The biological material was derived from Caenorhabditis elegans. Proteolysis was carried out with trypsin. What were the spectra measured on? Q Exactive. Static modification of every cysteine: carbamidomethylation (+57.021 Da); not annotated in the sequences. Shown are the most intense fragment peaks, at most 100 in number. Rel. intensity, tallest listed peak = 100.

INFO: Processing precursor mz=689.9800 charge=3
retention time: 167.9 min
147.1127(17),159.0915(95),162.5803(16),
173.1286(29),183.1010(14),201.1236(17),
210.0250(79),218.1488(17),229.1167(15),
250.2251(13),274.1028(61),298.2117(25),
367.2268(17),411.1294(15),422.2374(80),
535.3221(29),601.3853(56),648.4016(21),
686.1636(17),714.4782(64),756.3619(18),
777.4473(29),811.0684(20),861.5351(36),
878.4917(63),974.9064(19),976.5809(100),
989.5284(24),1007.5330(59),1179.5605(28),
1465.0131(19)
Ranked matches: {"YSDSCYWVETELLGFAK": 0.99}
Theoretical neutral mass: 2066.9295 Da | Mass error: -5.5 ppm | Cleavages seen: 8 of 16 | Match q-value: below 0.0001 | Source protein: C-type lectin domain-containing protein 88 (clec-88, Q86NG3) | Residues: 88-104
Identified fragments: 159.0915 [imm W]; 422.2374 [y(4)]; 878.4917 [y(8)]; 1007.5330 [y(9)]; 535.3221 [y(5)]; 777.4473 [y(7)]; 989.5284 [y(9)-H2O]; 648.4016 [y(6)]; 218.1488 [y(2)]; 147.1127 [y(1)]; 201.1236 [y(2)-NH3]; 411.1294 [int(SCY)]; 229.1167 [int(VE)]